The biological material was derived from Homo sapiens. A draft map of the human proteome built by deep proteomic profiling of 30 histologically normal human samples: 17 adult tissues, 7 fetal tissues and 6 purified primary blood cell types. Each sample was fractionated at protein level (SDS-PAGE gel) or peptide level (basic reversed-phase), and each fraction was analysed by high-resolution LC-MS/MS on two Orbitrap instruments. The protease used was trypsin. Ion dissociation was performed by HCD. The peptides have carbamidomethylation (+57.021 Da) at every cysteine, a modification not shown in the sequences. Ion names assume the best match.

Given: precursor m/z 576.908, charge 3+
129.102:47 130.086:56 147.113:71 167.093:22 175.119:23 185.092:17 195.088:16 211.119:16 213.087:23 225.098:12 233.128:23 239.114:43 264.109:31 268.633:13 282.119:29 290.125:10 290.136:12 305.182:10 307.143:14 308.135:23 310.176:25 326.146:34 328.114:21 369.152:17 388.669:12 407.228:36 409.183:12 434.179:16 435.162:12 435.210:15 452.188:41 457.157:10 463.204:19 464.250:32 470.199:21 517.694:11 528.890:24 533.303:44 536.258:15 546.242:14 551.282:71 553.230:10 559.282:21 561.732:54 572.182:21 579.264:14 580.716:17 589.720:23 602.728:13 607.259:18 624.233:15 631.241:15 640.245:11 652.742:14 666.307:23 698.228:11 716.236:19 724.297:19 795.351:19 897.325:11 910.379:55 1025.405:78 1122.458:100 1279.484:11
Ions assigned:
* 147.113 = y(1)
* 310.176 = y(2)
* 407.228 = y(3)
* 464.250 = y(4)
* 551.282 = y(5)
* 666.307 = y(6)
* 795.351 = y(7)
* 910.379 = y(8)
* 1025.405 = y(9)
* 1122.458 = y(10)
* 561.732 = y(10)++
* 724.297 = y(13)++
* 528.890 = y(14)+++
* 282.119 = b(2)
* 369.152 = b(3)
* 470.199 = b(4)
* 607.259 = b(5)
* 589.720 = b(10)++
* 129.102 = y(1)-H2O
* 130.086 = y(1)-NH3
* 264.109 = b(2)-H2O
* 452.188 = b(4)-H2O
* 580.716 = b(10)-H2O++
* 624.233 = b(11)-H2O++
* 652.742 = b(12)-H2O++
* 579.264 = a(5)
* 185.092 = internal PD-CO
* 211.119 = internal TH-CO
* 213.087 = internal PD
* 225.098 = internal HS
* 239.114 = internal TH
* 308.135 = internal HST-H2O
* 326.146 = internal HST
* 328.114 = internal PDD
* 457.157 = internal PDDE
* 463.204 = internal HSTH
* 572.182 = internal PDDED
Plausible peptides:
* [Carbamyl]-THSTHPDDEDSGPYK	firm
Monoisotopic mass: 1727.7023 Da | Protein match: DNA-directed RNA polymerase II subunit RPB1 (POLR2A, P24928) | Location: 605-619 | Protein's organism: Homo sapiens | Neutral mass: 1727.702 Da